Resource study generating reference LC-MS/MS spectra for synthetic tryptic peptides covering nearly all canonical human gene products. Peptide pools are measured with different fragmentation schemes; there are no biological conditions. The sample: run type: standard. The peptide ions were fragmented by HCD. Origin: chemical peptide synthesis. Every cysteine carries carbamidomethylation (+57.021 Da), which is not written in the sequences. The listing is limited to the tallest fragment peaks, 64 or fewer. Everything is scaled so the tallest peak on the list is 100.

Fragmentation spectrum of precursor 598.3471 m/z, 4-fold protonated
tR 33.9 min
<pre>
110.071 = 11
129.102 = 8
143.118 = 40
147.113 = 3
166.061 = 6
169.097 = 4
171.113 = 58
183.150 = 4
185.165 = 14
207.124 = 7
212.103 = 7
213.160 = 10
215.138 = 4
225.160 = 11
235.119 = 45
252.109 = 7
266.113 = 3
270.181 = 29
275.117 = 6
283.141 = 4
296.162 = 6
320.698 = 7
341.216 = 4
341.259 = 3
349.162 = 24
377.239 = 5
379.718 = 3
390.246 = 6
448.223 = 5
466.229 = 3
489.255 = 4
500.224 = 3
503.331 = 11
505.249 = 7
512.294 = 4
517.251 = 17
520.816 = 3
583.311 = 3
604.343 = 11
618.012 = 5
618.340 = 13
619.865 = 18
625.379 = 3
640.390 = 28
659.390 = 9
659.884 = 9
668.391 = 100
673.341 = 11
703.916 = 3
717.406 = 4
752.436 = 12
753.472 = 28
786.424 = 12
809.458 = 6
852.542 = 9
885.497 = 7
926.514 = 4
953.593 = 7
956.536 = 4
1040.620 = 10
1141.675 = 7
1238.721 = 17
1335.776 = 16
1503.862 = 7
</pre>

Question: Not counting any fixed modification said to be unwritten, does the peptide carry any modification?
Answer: No modifications to list.

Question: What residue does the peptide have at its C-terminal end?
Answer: Lysine (K)

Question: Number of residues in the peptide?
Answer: 23 residues in total.

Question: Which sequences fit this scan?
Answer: VAVLGVPHNPAPPTSTVIHIRSK
How sure: near certain
Other contenders: none

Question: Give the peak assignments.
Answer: 110.071 imm(H) | 129.102 y1-H2O | 143.118 a2 | 147.113 y1 | 169.097 internal PA | 171.113 b2 | 185.165 internal VL-CO | 207.124 internal PH-CO | 212.103 internal NP | 213.160 internal VL | 235.119 internal PH | 252.109 internal HN | 270.181 b3 | 283.141 internal NPA | 296.162 internal PPT | 320.698 y5++ | 341.216 internal AVLG | 349.162 internal PHN | 377.239 y6++ | 390.246 y3 | 503.331 y4 | 517.251 internal PHNPA | 520.816 y9++ | 583.311 internal PPTSTV | 618.012 y17+++ | 619.865 y11++ | 640.390 y5 | 659.390 y12-H2O++ | 659.884 y12-NH3++ | 668.391 y12++ | 703.916 y13++ | 752.436 y14++ | 753.472 y6 | 809.458 y15++ | 852.542 y7 | 926.514 y17++ | 953.593 y8 | 1040.620 y9 | 1141.675 y10 | 1238.721 y11 | 1335.776 y12 | 1503.862 y14

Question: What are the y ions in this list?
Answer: y1, y3, y4, y5, y6, y7, y8, y9, y10, y11, y12, y13, y14, y15 and y17.

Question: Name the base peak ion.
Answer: m/z: 668.391 | Ion: y12++ | Description: the last 12 residues (PPTSTVIHIRSK), charge 2+

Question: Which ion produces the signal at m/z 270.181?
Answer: The signal at m/z 270.181 corresponds to b3, namely the first 3 residues (VAV), charge 1+.